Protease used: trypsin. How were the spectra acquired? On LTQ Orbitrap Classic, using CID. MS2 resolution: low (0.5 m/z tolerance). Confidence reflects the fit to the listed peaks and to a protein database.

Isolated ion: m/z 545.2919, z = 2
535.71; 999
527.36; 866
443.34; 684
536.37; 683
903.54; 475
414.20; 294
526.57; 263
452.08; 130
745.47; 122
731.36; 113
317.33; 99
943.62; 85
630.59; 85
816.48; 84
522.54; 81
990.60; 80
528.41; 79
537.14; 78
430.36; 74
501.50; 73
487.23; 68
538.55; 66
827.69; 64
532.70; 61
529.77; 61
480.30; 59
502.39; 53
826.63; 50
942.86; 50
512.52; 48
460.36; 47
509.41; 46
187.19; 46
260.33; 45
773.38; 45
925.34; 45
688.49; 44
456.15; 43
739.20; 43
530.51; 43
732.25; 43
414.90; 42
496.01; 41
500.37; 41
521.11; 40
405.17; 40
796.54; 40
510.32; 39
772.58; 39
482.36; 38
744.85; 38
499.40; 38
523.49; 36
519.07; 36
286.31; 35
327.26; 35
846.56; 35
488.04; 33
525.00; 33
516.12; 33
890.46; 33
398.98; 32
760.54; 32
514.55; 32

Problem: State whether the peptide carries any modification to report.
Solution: The answer is no.

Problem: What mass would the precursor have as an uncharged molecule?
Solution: Subtract 1.00728 from the m/z and multiply the result by 2: 1088.569 Da.

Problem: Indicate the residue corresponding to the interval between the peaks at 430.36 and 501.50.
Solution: A difference of 71.14 is observed; it matches alanine (A), residue mass 71.04.

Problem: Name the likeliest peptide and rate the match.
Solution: VSSADEALGIK
Chance of being right: 99%
Other possibilities: none found

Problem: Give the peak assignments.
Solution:
187.19  b(2)
260.33  y(2)
317.33  y(3)
327.26  b(4)-H2O
430.36  y(4)
443.34  y(9)-H2O 2+
460.36  b(5)
501.50  y(5)
536.37  parent-H2O 2+
630.59  y(6)
745.47  y(7)
773.38  b(8)
816.48  y(8)
903.54  y(9)
943.62  b(10)
990.60  y(10)

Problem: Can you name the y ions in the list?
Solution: y2, y3, y4, y5, y6, y7, y8, y9 and y10.

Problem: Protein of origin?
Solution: Tetratricopeptide repeat protein (GAO51_05785, A0A6I0PF42), residues 115 to 125 (not unique: other genes encoding it, 2).

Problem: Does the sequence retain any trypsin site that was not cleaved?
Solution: No missed cleavages.